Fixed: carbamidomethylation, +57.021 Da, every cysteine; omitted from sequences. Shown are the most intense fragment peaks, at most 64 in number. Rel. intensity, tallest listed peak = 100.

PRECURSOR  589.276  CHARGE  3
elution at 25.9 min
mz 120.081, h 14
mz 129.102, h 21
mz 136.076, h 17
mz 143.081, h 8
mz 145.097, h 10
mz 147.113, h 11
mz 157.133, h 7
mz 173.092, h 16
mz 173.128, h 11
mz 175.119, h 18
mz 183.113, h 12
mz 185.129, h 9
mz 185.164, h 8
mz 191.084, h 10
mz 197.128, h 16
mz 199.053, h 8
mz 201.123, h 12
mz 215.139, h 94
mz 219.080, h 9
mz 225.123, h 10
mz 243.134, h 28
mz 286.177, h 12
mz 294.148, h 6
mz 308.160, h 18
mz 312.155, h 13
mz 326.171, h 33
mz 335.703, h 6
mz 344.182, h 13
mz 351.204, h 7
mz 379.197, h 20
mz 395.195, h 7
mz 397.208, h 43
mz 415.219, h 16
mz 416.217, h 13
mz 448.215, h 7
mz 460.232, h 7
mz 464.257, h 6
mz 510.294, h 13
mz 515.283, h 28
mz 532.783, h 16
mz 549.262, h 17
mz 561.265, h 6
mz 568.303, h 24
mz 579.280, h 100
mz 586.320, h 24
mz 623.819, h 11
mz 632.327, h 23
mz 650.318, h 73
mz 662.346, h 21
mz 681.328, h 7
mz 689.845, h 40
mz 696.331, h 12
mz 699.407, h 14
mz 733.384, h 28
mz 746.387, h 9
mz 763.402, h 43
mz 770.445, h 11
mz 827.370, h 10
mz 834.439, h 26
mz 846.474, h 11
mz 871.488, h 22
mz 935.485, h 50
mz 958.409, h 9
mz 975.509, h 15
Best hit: unknown
Observed mass: 1764.806 Da

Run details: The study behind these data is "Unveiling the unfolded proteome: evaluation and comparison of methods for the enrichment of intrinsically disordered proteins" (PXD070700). Species of origin: Homo sapiens. Recorded for this sample: strain: MDA-MB-231; material: cells; health: breast adenocarcinoma; medium: DMEM with 10% fetal bovine serum. Protein digestion was performed with trypsin. The mass spectrometer used was Orbitrap Exploris 240, with HCD as the fragmentation method.